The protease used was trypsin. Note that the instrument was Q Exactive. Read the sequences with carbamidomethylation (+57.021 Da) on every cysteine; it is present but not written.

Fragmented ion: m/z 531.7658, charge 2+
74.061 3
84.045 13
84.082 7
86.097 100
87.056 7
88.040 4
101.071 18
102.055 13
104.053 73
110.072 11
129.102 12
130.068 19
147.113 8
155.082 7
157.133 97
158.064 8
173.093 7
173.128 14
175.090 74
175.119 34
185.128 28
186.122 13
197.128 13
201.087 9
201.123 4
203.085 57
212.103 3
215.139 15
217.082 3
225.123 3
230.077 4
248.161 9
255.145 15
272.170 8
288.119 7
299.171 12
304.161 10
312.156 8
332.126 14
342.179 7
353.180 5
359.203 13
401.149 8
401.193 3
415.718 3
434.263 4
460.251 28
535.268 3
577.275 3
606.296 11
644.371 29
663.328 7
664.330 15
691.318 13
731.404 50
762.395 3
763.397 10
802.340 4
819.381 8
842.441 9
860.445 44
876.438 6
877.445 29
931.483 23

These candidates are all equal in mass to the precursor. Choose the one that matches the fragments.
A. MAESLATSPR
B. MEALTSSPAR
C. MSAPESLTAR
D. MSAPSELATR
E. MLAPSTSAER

A, peptide MAESLATSPR. b and y ions matched: 10 for A, 4 for B, 2 for C, 2 for D and 3 for E.

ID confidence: 0.99
Peaks accounted for: {"immonium T": 74.06, "immonium E-H2O": 84.05, "immonium L/I": 86.10, "immonium E": 102.06, "immonium M": 104.05, "int. AT-H2O": 155.08, "int. AT": 173.09, "int. SL-CO": 173.13, "a2": 175.09, "y1": 175.12, "int. AE": 201.09, "int. SL": 201.12, "b2": 203.09, "int. ES": 217.08, "y2-NH3": 255.15, "y2": 272.17, "int. AES": 288.12, "b3": 332.13, "y3-NH3": 342.18, "y3": 359.20, "b4-H2O": 401.15, "y4": 460.25, "y6": 644.37, "y7": 731.40, "y8-H2O": 842.44, "y8": 860.45, "y9": 931.48}
Apparently also in the isolation window: AINVNDSVTK (2+, m/z 530.79): y1 147.11, b2 185.13, y2 248.16, b3 299.17, y4 434.26, y6 663.33, y7 762.40, y8 876.44